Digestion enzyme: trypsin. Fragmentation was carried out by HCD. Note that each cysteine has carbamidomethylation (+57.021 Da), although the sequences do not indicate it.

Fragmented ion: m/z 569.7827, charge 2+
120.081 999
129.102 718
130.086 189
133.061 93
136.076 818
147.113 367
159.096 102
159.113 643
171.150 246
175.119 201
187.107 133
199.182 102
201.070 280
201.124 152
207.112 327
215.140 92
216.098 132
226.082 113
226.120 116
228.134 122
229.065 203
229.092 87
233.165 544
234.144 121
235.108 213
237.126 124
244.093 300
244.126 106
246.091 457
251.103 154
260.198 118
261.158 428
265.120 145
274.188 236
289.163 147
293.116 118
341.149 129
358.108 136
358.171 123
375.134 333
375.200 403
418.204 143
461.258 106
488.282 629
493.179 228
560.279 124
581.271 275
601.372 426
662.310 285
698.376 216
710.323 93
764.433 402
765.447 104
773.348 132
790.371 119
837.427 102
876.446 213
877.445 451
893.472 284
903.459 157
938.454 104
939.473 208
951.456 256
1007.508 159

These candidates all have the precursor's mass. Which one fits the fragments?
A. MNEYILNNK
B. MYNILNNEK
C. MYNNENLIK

Answer: A
The counts of b and y ions that match are 10 for A, 2 for B and 3 for C.

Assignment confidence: very strong
Fragment matches: immonium Y at 136.076; y1-H2O at 129.102; y4 at 488.282; b2 at 246.091; y2 at 261.158; y5 at 601.372; y3 at 375.200; y6 at 764.433; y1 at 147.113; b3 at 375.134; y7 at 893.472; y7-NH3 at 876.446; b2-NH3 at 229.065; y1-NH3 at 130.086; y8 at 1007.508; b3-NH3 at 358.108; y3-NH3 at 358.171; y2-NH3 at 244.126